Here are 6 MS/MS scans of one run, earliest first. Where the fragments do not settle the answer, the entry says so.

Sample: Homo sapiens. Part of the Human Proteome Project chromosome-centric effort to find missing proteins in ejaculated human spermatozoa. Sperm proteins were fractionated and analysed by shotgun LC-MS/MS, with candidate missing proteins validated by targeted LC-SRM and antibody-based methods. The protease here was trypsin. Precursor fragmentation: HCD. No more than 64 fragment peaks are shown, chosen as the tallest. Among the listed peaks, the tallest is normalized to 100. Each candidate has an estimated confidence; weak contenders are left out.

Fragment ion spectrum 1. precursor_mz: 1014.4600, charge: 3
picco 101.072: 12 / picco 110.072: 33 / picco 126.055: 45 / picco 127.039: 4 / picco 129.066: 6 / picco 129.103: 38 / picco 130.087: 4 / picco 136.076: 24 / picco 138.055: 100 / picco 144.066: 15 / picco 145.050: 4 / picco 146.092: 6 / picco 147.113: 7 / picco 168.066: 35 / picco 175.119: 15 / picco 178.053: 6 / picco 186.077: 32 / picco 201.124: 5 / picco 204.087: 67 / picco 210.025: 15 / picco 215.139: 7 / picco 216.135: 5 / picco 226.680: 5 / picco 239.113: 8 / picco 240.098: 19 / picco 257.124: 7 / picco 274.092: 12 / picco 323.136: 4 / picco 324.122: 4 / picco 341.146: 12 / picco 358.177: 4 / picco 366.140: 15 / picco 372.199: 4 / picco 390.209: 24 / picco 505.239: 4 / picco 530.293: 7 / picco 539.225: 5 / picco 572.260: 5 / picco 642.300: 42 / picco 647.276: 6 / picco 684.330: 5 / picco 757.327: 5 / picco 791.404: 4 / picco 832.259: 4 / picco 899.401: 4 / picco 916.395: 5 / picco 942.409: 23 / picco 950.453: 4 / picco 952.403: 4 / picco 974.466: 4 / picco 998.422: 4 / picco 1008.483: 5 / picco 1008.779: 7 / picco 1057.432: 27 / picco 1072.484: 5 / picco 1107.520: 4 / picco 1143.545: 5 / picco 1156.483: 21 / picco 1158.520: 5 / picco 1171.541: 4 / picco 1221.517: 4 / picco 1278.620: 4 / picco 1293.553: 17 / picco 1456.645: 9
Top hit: QQTESKGSFSIQYTYHVDANDHDQSR
Confidence: fairly confident, 90%
Other candidates: none in contention
Mods: none
Organism: Homo sapiens
Peak identities:
  175.119 y1 +R
  390.209 y3 +QS
  505.239 y4 +D
  642.300 y5 +H
  757.327 y6 +D
  942.409 y8 +AN
  1057.432 y9 +D
  1156.483 y10 +V
  1293.553 y11 +H
  647.276 y11++
  1456.645 y12 +Y
  257.124 b2 +QQ
  358.177 b3 +T
  372.199 y3-H2O
  916.395 y15-NH3++
  239.113 b2-H2O
  240.098 b2-NH3
  341.146 b3-NH3
  684.330 b6-H2O
  101.072 a1
  1008.779 p-NH3+++
  110.072 imm(H)
  136.076 imm(Y)

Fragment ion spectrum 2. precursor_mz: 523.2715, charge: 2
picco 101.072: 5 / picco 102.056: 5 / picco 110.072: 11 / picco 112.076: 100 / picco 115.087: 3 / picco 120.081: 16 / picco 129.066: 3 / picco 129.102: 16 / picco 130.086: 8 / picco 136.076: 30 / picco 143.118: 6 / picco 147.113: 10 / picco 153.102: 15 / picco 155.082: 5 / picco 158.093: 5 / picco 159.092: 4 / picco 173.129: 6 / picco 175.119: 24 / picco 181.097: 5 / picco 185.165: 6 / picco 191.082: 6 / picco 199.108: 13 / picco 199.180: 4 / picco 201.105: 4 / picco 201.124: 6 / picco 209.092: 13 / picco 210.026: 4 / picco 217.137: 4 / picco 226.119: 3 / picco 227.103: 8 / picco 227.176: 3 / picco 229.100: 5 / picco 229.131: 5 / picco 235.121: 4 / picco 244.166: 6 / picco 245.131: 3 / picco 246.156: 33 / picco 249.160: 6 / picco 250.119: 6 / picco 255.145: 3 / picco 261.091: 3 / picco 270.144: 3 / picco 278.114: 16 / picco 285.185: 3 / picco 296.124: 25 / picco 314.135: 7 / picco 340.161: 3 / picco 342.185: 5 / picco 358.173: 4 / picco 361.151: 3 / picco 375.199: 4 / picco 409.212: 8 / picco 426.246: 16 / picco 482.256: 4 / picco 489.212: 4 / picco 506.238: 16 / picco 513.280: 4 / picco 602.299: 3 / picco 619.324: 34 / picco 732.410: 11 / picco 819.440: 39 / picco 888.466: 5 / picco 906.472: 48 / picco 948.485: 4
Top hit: [Acetyl]-PSSILMEAR
Confidence: confident, 99%
Other candidates: none in contention
Mods: acetylation on the N-terminus
Organism: Homo sapiens
Peak identities:
  175.119 y1 +R
  246.156 y2 +A
  375.199 y3 +E
  506.238 y4 +M
  619.324 y5 +L
  732.410 y6 +I
  819.440 y7 +S
  906.472 y8 +S
  227.103 b2 +[Acetyl]-PS
  314.135 b3 +S
  158.093 y1-NH3
  229.131 y2-NH3
  358.173 y3-NH3
  489.212 y4-NH3
  602.299 y5-NH3
  888.466 y8-H2O
  209.092 b2-H2O
  296.124 b3-H2O
  409.212 b4-H2O
  112.076 a1
  199.108 a2
  173.129 int SI-CO
  199.180 int IL-CO
  201.124 int SI
  217.137 int LM-CO
  227.176 int IL
  245.131 int LM
  261.091 int ME
  102.056 imm(E)

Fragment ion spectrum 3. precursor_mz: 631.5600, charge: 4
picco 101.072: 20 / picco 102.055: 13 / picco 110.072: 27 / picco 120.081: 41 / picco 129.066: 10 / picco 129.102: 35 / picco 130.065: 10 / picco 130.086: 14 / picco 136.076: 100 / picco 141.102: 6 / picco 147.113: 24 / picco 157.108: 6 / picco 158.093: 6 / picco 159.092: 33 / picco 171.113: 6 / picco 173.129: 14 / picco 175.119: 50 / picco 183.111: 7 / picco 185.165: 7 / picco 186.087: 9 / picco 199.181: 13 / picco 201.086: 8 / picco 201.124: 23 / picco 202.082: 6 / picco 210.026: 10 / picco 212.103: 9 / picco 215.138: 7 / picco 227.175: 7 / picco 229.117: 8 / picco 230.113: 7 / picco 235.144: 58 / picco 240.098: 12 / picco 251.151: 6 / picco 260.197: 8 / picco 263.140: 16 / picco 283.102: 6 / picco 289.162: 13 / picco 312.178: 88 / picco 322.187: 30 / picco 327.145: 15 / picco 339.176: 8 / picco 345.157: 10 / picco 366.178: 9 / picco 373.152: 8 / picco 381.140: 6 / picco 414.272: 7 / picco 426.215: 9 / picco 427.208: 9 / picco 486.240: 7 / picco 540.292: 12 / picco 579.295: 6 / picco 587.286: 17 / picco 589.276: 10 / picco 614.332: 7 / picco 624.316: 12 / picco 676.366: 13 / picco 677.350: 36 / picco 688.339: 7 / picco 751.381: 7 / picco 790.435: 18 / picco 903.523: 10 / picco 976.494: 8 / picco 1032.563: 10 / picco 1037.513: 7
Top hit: YVGTWVNGQQEGTAELIHLN[Deamidated]HR
Confidence: fairly confident, 90%
Other candidates: none in contention
Mods: deamidation on N20
Organism: Homo sapiens
Peak identities:
  175.119 y1 +R
  312.178 y2 +H
  427.208 y3 +N[Deamidated]
  540.292 y4 +L
  677.350 y5 +H
  339.176 y5++
  790.435 y6 +I
  903.523 y7 +L
  1032.563 y8 +E
  263.140 b2 +YV
  157.108 y1-H2O
  158.093 y1-NH3
  751.381 y13-NH3++
  589.276 b5-H2O
  688.339 b6-H2O
  235.144 a2
  186.087 int GQ
  199.181 int LI-CO
  201.086 int AE
  201.124 int LN[Deamidated]-CO
  212.103 int GTA-H2O
  227.175 int LI
  229.117 int LN[Deamidated]
  230.113 int GTA
  251.151 int IH
  327.145 int GTW-H2O
  345.157 int GTW
  366.178 int HLN[Deamidated]
  101.072 imm(Q)
  102.055 imm(E)
  110.072 imm(H)
  136.076 imm(Y)
  159.092 imm(W)

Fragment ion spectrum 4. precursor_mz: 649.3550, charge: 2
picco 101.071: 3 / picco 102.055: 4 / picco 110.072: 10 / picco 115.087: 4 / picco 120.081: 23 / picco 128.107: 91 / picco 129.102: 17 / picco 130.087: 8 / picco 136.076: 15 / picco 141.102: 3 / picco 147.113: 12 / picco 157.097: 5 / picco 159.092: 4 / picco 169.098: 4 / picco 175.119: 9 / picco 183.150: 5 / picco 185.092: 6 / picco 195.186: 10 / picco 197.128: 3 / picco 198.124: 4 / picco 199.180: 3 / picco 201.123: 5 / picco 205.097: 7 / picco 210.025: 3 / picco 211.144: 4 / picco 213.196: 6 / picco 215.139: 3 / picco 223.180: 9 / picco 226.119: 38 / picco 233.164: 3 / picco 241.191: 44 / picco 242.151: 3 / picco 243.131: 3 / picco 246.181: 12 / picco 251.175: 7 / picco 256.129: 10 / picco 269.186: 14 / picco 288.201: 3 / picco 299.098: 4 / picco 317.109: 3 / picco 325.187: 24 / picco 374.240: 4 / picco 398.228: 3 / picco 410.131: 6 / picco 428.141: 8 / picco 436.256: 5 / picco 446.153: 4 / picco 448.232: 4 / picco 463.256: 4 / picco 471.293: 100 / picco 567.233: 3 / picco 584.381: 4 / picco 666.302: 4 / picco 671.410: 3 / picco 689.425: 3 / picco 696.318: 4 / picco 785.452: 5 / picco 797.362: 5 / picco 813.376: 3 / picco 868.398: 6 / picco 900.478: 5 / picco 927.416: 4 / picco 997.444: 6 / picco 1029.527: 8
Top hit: [Acetyl]-ILEDNSIPQVK
Confidence: confident, 99%
Other candidates: none in contention
Mods: acetylation on the N-terminus
Organism: Homo sapiens
Peak identities:
  147.113 y1 +K
  246.181 y2 +V
  374.240 y3 +Q
  471.293 y4 +P
  584.381 y5 +I
  671.410 y6 +S
  785.452 y7 +N
  900.478 y8 +D
  1029.527 y9 +E
  269.186 b2 +[Acetyl]-IL
  398.228 b3 +E
  129.102 y1-H2O
  130.087 y1-NH3
  251.175 b2-H2O
  696.318 b6-H2O
  128.107 a1
  241.191 a2
  183.150 int IP-CO
  198.124 int PQ-CO
  201.123 int SI
  211.144 int IP
  226.119 int PQ
  299.098 int DNS-H2O
  317.109 int DNS
  325.187 int PQV
  446.153 int EDNS
  101.071 imm(Q)
  102.055 imm(E)

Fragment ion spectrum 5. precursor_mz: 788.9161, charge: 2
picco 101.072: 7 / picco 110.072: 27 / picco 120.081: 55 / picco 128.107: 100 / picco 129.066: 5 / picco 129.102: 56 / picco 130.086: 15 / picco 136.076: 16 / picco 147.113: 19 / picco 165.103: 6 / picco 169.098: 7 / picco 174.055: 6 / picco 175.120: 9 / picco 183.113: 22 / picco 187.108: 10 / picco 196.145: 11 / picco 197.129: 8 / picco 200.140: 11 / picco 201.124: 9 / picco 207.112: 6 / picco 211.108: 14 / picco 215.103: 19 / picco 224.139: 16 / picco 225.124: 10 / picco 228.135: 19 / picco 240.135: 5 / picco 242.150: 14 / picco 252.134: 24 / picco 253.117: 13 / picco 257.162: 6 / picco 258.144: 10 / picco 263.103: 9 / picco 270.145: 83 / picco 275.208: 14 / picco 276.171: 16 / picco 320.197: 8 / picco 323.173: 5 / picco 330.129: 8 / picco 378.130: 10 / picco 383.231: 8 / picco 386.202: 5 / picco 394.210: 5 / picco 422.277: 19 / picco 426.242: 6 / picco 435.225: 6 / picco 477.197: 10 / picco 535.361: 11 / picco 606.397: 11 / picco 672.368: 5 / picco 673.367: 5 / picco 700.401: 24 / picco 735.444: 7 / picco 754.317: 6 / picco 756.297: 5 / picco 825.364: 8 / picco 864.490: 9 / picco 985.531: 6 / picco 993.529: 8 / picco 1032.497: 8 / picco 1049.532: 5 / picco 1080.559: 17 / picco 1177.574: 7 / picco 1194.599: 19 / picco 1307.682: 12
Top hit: [Acetyl]-INLNSEEEALFKK
Confidence: confident, 99%
Other candidates: none in contention
Mods: acetylation on the N-terminus
Organism: Homo sapiens
Peak identities:
  147.113 y1 +K
  275.208 y2 +K
  422.277 y3 +F
  535.361 y4 +L
  606.397 y5 +A
  735.444 y6 +E
  864.490 y7 +E
  993.529 y8 +E
  1080.559 y9 +S
  1194.599 y10 +N
  1307.682 y11 +L
  270.145 b2 +[Acetyl]-IN
  383.231 b3 +L
  129.102 y1-H2O
  130.086 y1-NH3
  1177.574 y10-NH3
  252.134 b2-H2O
  253.117 b2-NH3
  825.364 b7-NH3
  128.107 a1
  242.150 a2
  200.140 int NL-CO
  228.135 int NL
  276.171 int FK
  330.129 int EEA
  120.081 imm(F)

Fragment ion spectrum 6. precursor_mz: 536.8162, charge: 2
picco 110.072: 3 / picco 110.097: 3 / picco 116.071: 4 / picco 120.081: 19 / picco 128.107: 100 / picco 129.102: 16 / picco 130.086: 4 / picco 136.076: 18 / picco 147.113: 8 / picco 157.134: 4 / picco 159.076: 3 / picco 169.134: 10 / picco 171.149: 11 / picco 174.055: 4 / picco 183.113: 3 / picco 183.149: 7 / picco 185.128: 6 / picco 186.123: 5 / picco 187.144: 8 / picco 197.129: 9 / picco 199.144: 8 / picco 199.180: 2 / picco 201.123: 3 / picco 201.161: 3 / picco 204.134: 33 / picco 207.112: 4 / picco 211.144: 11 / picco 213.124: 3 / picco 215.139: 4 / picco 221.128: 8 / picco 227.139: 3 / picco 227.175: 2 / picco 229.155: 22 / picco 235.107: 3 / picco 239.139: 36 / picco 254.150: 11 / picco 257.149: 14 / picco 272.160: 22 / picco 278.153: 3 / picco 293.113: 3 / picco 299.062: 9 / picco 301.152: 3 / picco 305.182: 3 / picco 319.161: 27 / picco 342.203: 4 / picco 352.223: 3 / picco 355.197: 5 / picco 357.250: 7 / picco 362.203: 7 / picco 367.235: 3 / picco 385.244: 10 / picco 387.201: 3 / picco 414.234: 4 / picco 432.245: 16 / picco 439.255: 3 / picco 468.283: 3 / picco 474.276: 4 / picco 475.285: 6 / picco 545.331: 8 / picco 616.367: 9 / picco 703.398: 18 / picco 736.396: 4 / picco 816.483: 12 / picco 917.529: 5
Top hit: [Acetyl]-LTLSALIDGK
Confidence: tentative, 50%
Other candidates: [Acetyl]-LTLSALLDGK (tentative, 50%)
The sequence fits with Ile and with Leu.
Peak identities, taking the likeliest candidate:
  147.113 y1 +K
  204.134 y2 +G
  319.161 y3 +D
  432.245 y4 +I
  545.331 y5 +L
  616.367 y6 +A
  703.398 y7 +S
  816.483 y8 +L
  917.529 y9 +T
  257.149 b2 +[Acetyl]-LT
  129.102 y1-H2O
  130.086 y1-NH3
  186.123 y2-H2O
  301.152 y3-H2O
  414.234 y4-H2O
  239.139 b2-H2O
  352.223 b3-H2O
  439.255 b4-H2O
  128.107 a1
  229.155 a2
  157.134 int AL-CO
  159.076 int SA
  183.113 int LS-H2O
  185.128 int AL
  187.144 int TL-CO
  197.129 int TL-H2O
  199.180 int LI-CO
  201.123 int LS
  215.139 int TL
  227.175 int LI
  254.150 int LSA-H2O
  272.160 int LSA
  342.203 int LID
  385.244 int LSAL